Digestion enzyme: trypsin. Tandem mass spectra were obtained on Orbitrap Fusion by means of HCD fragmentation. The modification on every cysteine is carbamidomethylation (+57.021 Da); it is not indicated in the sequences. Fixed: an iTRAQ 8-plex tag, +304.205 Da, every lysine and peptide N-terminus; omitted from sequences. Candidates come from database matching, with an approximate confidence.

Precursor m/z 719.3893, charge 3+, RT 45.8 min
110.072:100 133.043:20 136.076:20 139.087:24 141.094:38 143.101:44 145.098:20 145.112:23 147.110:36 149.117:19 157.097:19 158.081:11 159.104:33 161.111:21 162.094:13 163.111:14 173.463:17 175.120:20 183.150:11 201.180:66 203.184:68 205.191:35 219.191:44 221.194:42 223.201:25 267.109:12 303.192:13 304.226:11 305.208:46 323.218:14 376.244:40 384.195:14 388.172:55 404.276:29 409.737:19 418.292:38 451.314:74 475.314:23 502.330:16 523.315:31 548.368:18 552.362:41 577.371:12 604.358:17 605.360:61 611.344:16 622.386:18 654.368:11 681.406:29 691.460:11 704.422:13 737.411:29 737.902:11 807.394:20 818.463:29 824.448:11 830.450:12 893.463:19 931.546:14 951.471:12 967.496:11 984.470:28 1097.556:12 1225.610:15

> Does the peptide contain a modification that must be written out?
No modifications to list.

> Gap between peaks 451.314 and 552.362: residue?
It works out to 101.048, which fits threonine (T) (residue mass 101.048).

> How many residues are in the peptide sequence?
13 amino acid residues.

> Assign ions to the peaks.
110.072 imm H | 133.043 imm C(cam) | 305.208 cleaved tag | 376.244 b1 | 409.737 y4++ | 451.314 y1 | 523.315 b2 | 552.362 y2 | 622.386 b3 | 681.406 y3 | 737.411 b4 | 818.463 y4 | 824.448 b5 | 931.546 y5 | 984.470 b6 | 1097.556 b7 | 1225.610 b8

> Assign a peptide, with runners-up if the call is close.
AFVDSCLQLHETK, near certain, 99%

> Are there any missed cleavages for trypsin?
Zero missed sites.

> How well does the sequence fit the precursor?
The theoretical value, m/z 719.3925, yields a relative error of -4.5 ppm.

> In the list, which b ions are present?
b1, b2, b3, b4, b5, b6, b7 and b8.